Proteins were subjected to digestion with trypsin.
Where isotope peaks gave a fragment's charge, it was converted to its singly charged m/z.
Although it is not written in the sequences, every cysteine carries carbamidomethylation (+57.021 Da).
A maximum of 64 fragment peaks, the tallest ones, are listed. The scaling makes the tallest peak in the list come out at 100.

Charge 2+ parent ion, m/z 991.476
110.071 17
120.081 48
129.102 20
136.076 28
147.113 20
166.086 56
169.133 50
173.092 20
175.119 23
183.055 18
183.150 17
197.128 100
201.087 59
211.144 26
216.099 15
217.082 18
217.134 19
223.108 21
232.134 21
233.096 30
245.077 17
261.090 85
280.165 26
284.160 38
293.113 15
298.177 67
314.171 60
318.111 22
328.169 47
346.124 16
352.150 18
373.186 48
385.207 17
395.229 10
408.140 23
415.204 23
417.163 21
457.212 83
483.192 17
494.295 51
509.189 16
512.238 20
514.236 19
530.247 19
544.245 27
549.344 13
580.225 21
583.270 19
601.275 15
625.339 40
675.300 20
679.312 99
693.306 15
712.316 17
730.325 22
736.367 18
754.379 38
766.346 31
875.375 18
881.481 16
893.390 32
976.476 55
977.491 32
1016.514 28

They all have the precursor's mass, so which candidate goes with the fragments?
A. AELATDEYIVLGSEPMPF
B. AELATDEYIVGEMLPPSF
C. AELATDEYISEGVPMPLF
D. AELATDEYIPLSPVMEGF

D = AELATDEYIPLSPVMEGF. Ion types: b and y; matched: 8 for A, 8 for B, 8 for C and 12 for D.

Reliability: almost certain
Matched peaks: 120.08 (immonium F); 136.08 (immonium Y); 166.09 (y1); 173.09 (a2); 201.09 (b2); 223.11 (y2); 280.17 (int PLS-H2O); 284.16 (int SPV); 298.18 (int PLS); 314.17 (b3); 318.11 (int MEG); 328.17 (int PVM); 346.12 (int TDE); 352.15 (y3); 385.21 (b4); 395.23 (int PLSP); 408.14 (int DEY); 415.20 (int SPVM); 417.16 (int ATDE); 457.21 (int PVME); 483.19 (y4); 494.30 (int PLSPV); 509.19 (int TDEY); 514.24 (int PVMEG); 583.27 (b6-H2O); 625.34 (int PLSPVM); 679.31 (y6); 712.32 (b7-H2O); 730.33 (b7); 766.35 (y7); 875.38 (b8-H2O); 893.39 (b8); 976.48 (y9)